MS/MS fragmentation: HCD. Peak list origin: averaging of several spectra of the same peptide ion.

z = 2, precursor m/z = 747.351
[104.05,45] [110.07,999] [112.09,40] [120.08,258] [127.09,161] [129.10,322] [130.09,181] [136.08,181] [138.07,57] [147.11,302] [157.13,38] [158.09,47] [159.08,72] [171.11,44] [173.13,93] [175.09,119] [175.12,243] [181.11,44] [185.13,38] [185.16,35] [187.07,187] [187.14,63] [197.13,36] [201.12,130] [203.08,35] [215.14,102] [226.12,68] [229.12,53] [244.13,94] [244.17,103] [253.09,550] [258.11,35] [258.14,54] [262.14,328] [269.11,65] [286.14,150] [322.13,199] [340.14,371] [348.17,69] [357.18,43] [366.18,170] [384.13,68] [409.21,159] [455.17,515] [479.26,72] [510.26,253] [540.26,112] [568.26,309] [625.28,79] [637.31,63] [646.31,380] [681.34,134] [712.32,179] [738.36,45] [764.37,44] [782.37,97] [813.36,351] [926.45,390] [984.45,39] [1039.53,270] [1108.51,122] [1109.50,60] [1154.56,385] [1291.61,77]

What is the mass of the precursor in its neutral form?
That works out to 1492.687 Da: (m/z − 1.00728) × 2.

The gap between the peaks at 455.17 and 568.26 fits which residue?
Between the peaks lies a gap of 113.09, matching leucine or isoleucine (L/I), for which the residue mass is 113.08.

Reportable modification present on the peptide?
The answer is no.

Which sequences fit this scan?
AMHDIITSDTFDK
Probability correct: 0.99
Other contenders: n/a

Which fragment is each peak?
147.11 = y1 +K | 262.14 = y2 +D | 409.21 = y3 +F | 510.26 = y4 +T | 625.28 = y5 +D | 712.32 = y6 +S | 813.36 = y7 +T | 926.45 = y8 +I | 1039.53 = y9 +I | 1154.56 = y10 +D | 1291.61 = y11 +H | 646.31 = y11²⁺ | 203.08 = b2 +AM | 340.14 = b3 +H | 455.17 = b4 +D | 568.26 = b5 +I | 681.34 = b6 +I | 984.45 = b9 +TSD | 129.10 = y1-H2O | 130.09 = y1-NH3 | 244.13 = y2-H2O | 637.31 = y11-H2O²⁺ | 322.13 = b3-H2O | 175.09 = a2 | 540.26 = a5 | 187.14 = int(IT-CO) | 197.13 = int(IT-H2O) | 201.12 = int(DI-CO) | 215.14 = int(IT) | 229.12 = int(DI) | 253.09 = int(HD) | 269.11 = int(MH) | 366.18 = int(HDI) | 384.13 = int(MHD) | 479.26 = int(HDII) | 104.05 = imm(M) | 110.07 = imm(H) | 120.08 = imm(F)

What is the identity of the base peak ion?
m/z: 110.07 | Ion: imm(H) | Description: the immonium ion of histidine

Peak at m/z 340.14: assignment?
The ion at m/z 340.14 is b3, corresponding to the first 3 residues (AMH), charge 1+.

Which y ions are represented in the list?
y1, y2, y3, y4, y5, y6, y7, y8, y9, y10 and y11.